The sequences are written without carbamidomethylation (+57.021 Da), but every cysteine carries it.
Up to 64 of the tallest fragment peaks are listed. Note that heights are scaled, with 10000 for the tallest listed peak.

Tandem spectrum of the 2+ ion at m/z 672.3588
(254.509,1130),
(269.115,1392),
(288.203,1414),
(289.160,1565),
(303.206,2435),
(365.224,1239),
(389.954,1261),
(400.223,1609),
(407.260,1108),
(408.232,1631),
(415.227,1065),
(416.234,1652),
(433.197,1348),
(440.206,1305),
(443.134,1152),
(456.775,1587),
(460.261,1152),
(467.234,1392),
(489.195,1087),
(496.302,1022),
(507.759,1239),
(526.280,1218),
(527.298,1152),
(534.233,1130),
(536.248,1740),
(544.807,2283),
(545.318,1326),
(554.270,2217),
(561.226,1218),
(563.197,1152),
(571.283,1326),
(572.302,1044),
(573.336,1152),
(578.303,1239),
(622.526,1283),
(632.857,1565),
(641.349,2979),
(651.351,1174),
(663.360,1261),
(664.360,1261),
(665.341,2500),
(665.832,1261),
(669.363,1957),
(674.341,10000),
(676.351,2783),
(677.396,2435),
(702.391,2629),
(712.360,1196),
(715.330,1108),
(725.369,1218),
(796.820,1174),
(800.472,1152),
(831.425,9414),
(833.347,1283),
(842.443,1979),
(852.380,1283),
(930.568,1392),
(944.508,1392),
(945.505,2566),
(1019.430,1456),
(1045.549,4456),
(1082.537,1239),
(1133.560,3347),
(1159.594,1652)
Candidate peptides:
#1 ALNTLEEAVDLR - 0.99
Elemental formula: C57H98N16O21
Mass error: -4.6 ppm
Intensity explained: 21%
Bonds covered: 7 of 11
Protein's organism: Brucella abortus
Measured neutral mass: 1342.703 Da
Order not shown by the fragments: A1-L2, A8-D10, L11-R12
Assignments: 288.203: y2; 400.223: b4; 573.336: y5; 663.360: precursor-H2O++; 702.391: y6; 831.425: y7; 944.508: y8; 1045.549: y9; 1159.594: y10

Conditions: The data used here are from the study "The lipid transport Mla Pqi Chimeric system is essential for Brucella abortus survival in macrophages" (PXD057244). The biological source of the sample is Brucella abortus. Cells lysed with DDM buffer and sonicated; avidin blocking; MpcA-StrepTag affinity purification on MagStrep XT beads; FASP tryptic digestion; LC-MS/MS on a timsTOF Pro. The sample: material: cell lysate; extract: Strep-tag affinity pull-down of MpcA (MagStrep XT beads). Protein digestion was performed with trypsin. Instrument for these spectra: timsTOF Pro.